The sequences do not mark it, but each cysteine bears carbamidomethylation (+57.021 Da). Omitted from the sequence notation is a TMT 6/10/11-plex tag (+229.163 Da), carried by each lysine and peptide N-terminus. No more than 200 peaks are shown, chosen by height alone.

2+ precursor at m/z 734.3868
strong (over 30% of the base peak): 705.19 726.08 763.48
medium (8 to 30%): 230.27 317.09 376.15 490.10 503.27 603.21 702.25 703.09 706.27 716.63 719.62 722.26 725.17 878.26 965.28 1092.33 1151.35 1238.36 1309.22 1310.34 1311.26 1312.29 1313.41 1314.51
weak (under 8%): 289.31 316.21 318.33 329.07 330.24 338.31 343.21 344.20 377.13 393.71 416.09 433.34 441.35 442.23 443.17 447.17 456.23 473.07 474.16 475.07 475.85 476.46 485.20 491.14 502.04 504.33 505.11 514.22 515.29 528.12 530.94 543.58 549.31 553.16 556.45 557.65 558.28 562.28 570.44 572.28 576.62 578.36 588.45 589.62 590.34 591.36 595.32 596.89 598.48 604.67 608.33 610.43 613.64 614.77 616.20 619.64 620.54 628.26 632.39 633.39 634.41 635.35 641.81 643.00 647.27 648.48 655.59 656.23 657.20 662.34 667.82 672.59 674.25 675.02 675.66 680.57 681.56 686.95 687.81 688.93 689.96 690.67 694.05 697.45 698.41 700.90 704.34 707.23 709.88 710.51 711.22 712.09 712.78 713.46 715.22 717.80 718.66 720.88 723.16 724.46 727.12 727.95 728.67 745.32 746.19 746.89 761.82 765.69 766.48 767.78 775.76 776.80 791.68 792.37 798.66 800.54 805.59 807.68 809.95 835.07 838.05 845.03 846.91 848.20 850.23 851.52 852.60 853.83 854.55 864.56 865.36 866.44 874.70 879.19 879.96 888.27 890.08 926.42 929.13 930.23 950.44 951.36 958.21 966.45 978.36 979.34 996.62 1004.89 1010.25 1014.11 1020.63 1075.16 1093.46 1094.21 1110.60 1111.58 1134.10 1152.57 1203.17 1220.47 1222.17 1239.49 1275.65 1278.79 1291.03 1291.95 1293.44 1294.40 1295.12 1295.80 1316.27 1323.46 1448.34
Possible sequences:
  SWSDCLNK (prob. 0.99)
Calculated mass: 1466.7593 Da | Error: -0.2 ppm | Explained intensity: 45% | Bonds covered: 7 of 7 | Measured neutral mass: 1466.759 Da | Order taken from the database: none
Peak annotations: 317.09 b1 | 376.15 y1 | 377.13 y1 iso1 | 475.07 a2 | 485.20 b2-H2O | 490.10 y2 | 491.14 y2 iso1 | 503.27 b2 | 504.33 b2 iso1 | 572.28 b3-H2O | 590.34 b3 | 591.36 b3 iso1 | 603.21 y3 | 705.19 b4 | 706.27 b4 iso1 | 725.17 parent-H2O++ | 726.08 parent-NH3++ | 763.48 y4 | 865.36 b5 | 866.44 b5 iso1 | 878.26 y5 | 879.19 y5 iso1 | 965.28 y6 | 966.45 y6 iso1 | 978.36 b6 | 979.34 b6 iso1 | 1092.33 b7 | 1093.46 b7 iso1 | 1151.35 y7

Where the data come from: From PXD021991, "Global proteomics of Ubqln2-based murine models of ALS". The study covers Homo sapiens and Mus musculus. The sample: material: hippocampus; tmt channels: Ubqln2 knockout and wild type littermates mixed; method: TMT10-plex SPS-MS3, Orbitrap Fusion; fraction: 11. Digestion was done with trypsin. Which fragmentation method? CID. Fragment m/z values are accurate only to about 0.5.